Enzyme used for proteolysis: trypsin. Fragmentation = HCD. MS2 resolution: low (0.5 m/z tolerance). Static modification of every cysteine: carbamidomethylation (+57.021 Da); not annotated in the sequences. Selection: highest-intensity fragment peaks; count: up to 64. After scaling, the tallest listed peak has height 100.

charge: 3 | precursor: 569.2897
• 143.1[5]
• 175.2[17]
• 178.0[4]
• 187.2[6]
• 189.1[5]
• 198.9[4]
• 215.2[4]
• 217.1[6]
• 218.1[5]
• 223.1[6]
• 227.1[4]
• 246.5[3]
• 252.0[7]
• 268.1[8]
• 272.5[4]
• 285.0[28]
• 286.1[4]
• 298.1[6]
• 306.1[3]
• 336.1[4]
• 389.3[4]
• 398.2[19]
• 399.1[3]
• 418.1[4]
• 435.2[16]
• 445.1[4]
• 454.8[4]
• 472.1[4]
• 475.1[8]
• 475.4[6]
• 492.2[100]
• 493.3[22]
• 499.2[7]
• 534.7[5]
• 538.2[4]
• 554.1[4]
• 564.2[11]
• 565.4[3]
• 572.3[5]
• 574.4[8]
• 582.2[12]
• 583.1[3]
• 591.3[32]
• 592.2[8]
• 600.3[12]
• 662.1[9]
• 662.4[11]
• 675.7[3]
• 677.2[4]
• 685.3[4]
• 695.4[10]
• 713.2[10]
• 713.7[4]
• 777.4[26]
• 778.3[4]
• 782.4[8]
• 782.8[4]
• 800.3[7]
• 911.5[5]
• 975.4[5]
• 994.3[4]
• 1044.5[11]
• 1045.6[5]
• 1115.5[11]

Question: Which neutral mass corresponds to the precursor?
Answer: 1704.847 Da, which is the difference m/z − 1.00728 multiplied by 3.

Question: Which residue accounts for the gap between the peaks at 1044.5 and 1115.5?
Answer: Spacing 71.0 -> alanine (A), residue mass 71.0.

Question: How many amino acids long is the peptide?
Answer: Its length is 15 residues.

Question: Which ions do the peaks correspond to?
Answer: 143.1 b2^2; 175.2 y1; 268.1 b2-17; 285.0 b2; 389.3 y7^2; 398.2 b3; 399.1 b3 iso1; 435.2 y3; 475.1 y4-17; 492.2 y4; 493.3 y4 iso1; 499.2 b4; 574.4 y5-17; 582.2 b5-18; 583.1 b5-18 iso1; 591.3 y5; 592.2 y5 iso1; 600.3 b5; 662.4 y6; 695.4 b6-18; 713.2 b6; 777.4 y7; 778.3 y7 iso1; 782.4 b7-18; 800.3 b7; 975.4 y9-18; 1044.5 b9; 1045.6 b9 iso1; 1115.5 b10

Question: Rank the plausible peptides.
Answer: FHITTLSEDAVGPYR
Assignment confidence: 99%

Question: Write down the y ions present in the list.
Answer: y1, y3, y4, y5, y6 and y7.